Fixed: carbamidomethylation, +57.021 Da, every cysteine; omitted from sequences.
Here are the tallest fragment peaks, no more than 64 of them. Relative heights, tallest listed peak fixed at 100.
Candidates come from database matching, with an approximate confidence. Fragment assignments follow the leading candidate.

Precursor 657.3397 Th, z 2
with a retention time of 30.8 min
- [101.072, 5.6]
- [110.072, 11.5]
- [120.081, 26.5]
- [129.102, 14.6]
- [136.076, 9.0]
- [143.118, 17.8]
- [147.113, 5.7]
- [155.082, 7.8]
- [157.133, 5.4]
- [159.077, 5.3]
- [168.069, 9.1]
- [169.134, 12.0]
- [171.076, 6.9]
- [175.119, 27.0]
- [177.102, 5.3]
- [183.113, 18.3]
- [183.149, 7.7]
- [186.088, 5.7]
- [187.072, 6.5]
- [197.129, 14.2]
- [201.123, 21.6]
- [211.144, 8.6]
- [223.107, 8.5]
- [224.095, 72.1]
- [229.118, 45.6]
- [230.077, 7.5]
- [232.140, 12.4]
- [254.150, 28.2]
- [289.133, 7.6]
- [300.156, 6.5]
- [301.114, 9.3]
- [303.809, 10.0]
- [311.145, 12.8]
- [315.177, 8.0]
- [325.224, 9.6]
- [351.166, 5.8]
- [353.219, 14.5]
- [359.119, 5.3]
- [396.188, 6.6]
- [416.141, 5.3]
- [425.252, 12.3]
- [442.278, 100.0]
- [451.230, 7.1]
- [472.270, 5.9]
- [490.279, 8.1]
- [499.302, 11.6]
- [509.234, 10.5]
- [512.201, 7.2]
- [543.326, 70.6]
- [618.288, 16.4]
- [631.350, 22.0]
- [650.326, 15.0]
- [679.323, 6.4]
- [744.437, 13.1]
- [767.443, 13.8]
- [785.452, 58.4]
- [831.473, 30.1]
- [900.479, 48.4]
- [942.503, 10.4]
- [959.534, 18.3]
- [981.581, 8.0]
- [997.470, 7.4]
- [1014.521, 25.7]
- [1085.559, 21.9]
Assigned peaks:
175.119	y1 +R
232.140	y2 +G
442.278	y4 +PL
543.326	y5 +T
785.452	y7 +EL
900.479	y8 +D
1014.521	y9 +N
1085.559	y10 +A
229.118	b2 +LD
300.156	b3 +A
425.252	y4-NH3
767.443	y7-H2O
396.188	b4-H2O
512.201	b5-NH3
201.123	a2
159.077	internal-DA-CO
183.149	internal-PL-CO
186.088	internal-AN
187.072	internal-DA
211.144	internal-PL
230.077	internal-ND
301.114	internal-DAN
359.119	internal-NDE
416.141	internal-DAND
Peptide matches:
  LDANDELTPLGR (0.99)
Error: +1.9 ppm
Intensity explained: 50%
Neutral mass: 1312.665 Da
Termini: one end was not made by the enzyme

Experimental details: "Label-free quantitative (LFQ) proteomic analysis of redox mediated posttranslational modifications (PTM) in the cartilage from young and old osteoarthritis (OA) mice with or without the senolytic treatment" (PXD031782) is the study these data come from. The sample comes from Mus musculus. The study asks whether intra-articular senolytic treatment (UBX0101, a p53/MDM2 interaction inhibitor) changes oxidative post-translational modifications (advanced glycation and lipoxidation end products) and protein abundance in knee joint cartilage of young and aged mice with surgically induced osteoarthritis. Young (10 week) and aged (19 month) male mice received anterior cruciate ligament transection and then vehicle or UBX0101 injections, and cartilage proteins were analysed by label-free proteomics. The sample: strain: C57BL/6; material: knee joint cartilage; health: osteoarthritis (anterior cruciate ligament transection). Peptides were generated by digestion with trypsin. For these measurements the instrument was Q Exactive HF.